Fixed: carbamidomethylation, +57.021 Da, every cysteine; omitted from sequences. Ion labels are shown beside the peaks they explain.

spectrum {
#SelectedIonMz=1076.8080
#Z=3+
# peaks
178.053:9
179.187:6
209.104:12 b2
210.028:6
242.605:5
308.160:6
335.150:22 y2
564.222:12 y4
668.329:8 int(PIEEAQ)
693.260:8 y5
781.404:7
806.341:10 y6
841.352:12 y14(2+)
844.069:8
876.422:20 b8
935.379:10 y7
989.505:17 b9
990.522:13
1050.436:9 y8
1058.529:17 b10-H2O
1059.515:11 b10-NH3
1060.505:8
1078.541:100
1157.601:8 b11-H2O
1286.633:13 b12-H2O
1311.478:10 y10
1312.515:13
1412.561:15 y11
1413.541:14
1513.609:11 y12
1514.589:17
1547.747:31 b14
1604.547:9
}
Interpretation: AHPIEEAQLSVEENPATTCTDELENDCR (good, 90%)
Modifications: only the fixed ones
Theoretical neutral mass: 3227.3983 Da
Error: +1.2 ppm
Bonds covered: 13 of 27
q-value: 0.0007

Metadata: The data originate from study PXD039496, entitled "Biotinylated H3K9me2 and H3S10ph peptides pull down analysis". The analysed material came from Mus musculus. Mouse spermatogonial stem cells were differentiated in vitro for 48 h by co-culture with testicular somatic cells, and lysates were used for pull-down with biotinylated histone H3 peptides. Unmodified H3, H3K9me2 and H3S10ph peptide baits (three replicates each) were compared to identify modification-specific binding proteins. Conditions of this sample: strain: EGFP-SSC cell line; material: spermatogonial stem cell lysate; treatment: H3K9me2 peptide bait; time: 48 h differentiation co-culture; extract: biotin-streptavidin peptide pull-down, on-bead digest. The enzyme used for digestion was trypsin. The mass spectrometer used for acquisition was Orbitrap Fusion Lumos. Note that fragments of known charge are reported as if singly charged.